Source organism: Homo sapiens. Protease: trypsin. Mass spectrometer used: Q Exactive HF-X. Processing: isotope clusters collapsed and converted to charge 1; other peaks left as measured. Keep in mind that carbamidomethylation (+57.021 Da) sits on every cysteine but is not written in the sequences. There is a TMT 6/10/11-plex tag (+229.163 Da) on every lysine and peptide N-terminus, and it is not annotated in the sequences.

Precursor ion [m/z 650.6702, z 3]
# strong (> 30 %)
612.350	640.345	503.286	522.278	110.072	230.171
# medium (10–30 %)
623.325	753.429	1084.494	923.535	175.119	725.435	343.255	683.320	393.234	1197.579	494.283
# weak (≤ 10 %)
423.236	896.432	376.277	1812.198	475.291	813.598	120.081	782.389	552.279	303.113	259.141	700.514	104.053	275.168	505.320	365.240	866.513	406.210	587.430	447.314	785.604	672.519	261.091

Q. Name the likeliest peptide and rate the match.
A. LCHLLGMNVMEFTR - near certain, 99%

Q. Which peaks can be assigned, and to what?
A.
612.350 → a3
640.345 → b3
503.286 → b2
110.072 → H immonium
230.171 → tag ion
753.429 → b4
1084.494 → y9
923.535 → b6
175.119 → y1
725.435 → a4
343.255 → b1
683.320 → y5
1197.579 → y10
423.236 → y3
896.432 → y7
475.291 → a2
120.081 → F immonium
782.389 → y6
552.279 → y4
303.113 → int GMN
259.141 → y2-NH3
104.053 → M immonium
866.513 → b5
406.210 → y3-NH3
261.091 → int ME

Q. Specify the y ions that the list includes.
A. y1, y3, y4, y5, y6, y7, y9 and y10.

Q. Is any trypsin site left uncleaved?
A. It has none.

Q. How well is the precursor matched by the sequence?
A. Using the theoretical m/z of 650.6702, one obtains an error of 0.0 ppm.

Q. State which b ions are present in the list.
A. b1, b2, b3, b4, b5 and b6.